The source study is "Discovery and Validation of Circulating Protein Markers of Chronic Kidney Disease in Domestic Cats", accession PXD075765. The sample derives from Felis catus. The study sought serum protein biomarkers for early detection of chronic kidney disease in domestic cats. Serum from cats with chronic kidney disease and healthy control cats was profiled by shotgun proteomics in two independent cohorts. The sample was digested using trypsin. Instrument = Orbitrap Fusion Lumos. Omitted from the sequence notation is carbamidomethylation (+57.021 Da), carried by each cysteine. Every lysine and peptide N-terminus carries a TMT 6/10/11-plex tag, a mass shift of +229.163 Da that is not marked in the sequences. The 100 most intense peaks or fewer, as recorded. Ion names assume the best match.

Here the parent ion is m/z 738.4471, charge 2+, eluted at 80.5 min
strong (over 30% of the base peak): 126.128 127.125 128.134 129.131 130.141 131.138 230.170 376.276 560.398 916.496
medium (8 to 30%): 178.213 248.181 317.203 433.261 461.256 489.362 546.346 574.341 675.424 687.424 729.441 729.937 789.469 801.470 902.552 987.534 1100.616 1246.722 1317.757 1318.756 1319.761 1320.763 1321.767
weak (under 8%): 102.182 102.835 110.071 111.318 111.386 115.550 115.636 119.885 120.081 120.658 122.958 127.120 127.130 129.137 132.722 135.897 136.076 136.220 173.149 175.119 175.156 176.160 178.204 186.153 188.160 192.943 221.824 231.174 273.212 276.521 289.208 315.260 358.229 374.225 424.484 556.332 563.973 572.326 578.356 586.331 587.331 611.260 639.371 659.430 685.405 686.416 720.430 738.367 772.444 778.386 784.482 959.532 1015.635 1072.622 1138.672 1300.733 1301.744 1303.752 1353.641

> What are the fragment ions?
y1 +K 376.276
y2 +I 489.362
y3 +A 560.398
y4 +N(+0.98) 675.424
y5 +N 789.469
y6 +L 902.552
y7 +L 1015.635
b1 +S 317.203
b2 +G 374.225
b3 +S 461.256
b4 +L 574.341
b5 +L 687.424
b6 +N 801.470
b7 +N(+0.98) 916.496
b8 +A 987.534
b9 +I 1100.616
y5-NH3 772.444
b4-H2O 556.332
a1 289.208
a3 433.261
a4 546.346
a5 659.430
a8 959.532
a9 1072.622
precursor-H2O++ 729.441
cleaved tag 230.170
reporter 126.128
reporter 127.120
reporter 127.125
reporter 127.130
reporter 128.134
reporter 129.131
reporter 129.137
reporter 130.141
reporter 131.138
cleaved tag M+1 231.174
precursor-H2O++ M+1 729.937

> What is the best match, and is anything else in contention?
SGSLLNN(+0.98)AIK
Confidence in the match: firm, 99%
Alternative assignments: none in contention

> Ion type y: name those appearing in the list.
y1, y2, y3, y4, y5, y6 and y7.

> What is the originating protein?
Pregnancy zone protein-like (PZP, A0ABI7YCX2), residues 1090 to 1099; number of other genes with the same peptide: 1.